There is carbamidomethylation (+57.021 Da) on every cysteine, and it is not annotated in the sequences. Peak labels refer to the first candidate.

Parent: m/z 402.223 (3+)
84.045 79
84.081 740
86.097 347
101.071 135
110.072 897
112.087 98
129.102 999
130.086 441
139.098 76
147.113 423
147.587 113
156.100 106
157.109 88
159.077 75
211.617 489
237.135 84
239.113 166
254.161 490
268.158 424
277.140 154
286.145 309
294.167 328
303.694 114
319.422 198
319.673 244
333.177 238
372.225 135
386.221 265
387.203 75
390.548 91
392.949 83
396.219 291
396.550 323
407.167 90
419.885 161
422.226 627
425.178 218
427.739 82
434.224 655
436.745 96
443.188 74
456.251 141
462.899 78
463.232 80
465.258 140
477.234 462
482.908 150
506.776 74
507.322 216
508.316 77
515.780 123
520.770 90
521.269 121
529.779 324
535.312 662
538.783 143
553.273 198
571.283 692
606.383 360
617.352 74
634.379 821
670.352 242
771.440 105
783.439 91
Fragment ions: 84.05 -> imm(E-H2O), 84.08 -> imm(K-NH3), 86.10 -> imm(L/I), 101.07 -> imm(Q), 110.07 -> imm(H), 112.09 -> imm(R-NH3), 129.10 -> y(1)-H2O, 130.09 -> y(1)-NH3, 147.11 -> y(1), 147.59 -> b(2)²⁺, 159.08 -> internal TG, 211.62 -> b(3)²⁺, 237.14 -> internal VH, 239.11 -> internal HT, 268.16 -> b(4)²⁺, 277.14 -> b(2)-NH3, 286.15 -> y(5)²⁺, 294.17 -> b(2), 333.18 -> y(3), 386.22 -> b(6)²⁺, 396.22 -> precursor-H2O³⁺, 396.55 -> precursor-NH3³⁺, 422.23 -> b(3), 425.18 -> internal HTGE, 427.74 -> b(7)-H2O²⁺, 434.22 -> y(4), 436.75 -> b(7)²⁺, 456.25 -> y(8)²⁺, 465.26 -> b(8)²⁺, 515.78 -> y(9)-H2O²⁺, 520.77 -> b(9)-H2O²⁺, 521.27 -> b(9)-NH3²⁺, 529.78 -> b(9)²⁺, 535.31 -> b(4), 553.27 -> y(5)-H2O, 571.28 -> y(5), 606.38 -> a(5), 617.35 -> b(5)-NH3, 634.38 -> b(5), 670.35 -> y(6), 771.44 -> b(6), 783.44 -> y(7)
Peptide: RHQLVHTGEK
P(correct): 0.90
Formula: C51H85N19O15; Matched intensity: 80%; Residues whose order the peaks leave open: R1-H2

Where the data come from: The material is from Homo sapiens. Experimental condition: strain: U2OS; extract: His10-SUMO-2 conjugate purification (denaturing). Proteolysis: trypsin. Dissociation method: HCD.